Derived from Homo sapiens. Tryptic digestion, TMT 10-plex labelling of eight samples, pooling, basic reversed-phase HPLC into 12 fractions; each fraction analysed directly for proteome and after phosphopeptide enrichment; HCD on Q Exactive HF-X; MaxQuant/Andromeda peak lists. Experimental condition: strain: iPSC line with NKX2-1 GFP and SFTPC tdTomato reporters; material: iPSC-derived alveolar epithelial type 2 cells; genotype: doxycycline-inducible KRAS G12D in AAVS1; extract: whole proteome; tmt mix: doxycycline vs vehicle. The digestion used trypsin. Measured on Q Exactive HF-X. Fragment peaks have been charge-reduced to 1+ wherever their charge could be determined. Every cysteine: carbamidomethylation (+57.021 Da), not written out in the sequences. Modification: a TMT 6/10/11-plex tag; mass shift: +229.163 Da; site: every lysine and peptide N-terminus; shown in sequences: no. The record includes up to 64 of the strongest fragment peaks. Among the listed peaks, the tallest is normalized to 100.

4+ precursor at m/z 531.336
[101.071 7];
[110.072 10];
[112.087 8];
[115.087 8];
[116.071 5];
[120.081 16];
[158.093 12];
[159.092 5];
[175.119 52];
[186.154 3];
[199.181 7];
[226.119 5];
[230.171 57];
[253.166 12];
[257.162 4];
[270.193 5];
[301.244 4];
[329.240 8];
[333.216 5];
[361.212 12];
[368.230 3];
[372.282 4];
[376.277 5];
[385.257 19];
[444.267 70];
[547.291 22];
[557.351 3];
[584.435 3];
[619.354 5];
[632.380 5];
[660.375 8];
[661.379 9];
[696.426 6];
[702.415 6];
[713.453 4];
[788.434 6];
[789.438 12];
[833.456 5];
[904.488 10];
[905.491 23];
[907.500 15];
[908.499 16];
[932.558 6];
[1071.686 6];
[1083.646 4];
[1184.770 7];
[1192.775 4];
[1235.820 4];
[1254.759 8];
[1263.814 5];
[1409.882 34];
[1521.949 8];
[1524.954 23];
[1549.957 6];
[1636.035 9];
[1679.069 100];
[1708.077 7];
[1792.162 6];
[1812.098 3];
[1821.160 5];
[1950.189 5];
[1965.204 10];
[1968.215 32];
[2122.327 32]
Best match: VDIRPQLLKNALQR (0.99)
Theoretical neutral mass: 2121.3152 Da
Cleavages seen: 8 of 13
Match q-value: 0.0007
Protein match: Heterochromatin protein 1-binding protein 3 (HP1BP3, Q5SSJ5)
Protein's organism: Homo sapiens
Peak assignments: 1679.069 = y12, 444.267 = b2, 230.171 = tag ion, 175.119 = y1, 1409.882 = y10, 2122.327 = precursor, 158.093 = y1-NH3, 1636.035 = b10, 329.240 = b1, 112.087 = imm. R-NH3, 1184.770 = y8, 101.071 = imm. Q, 696.426 = b4-NH3, 1071.686 = y7, 301.244 = a1, 713.453 = b4, 557.351 = b3, 584.435 = int LLK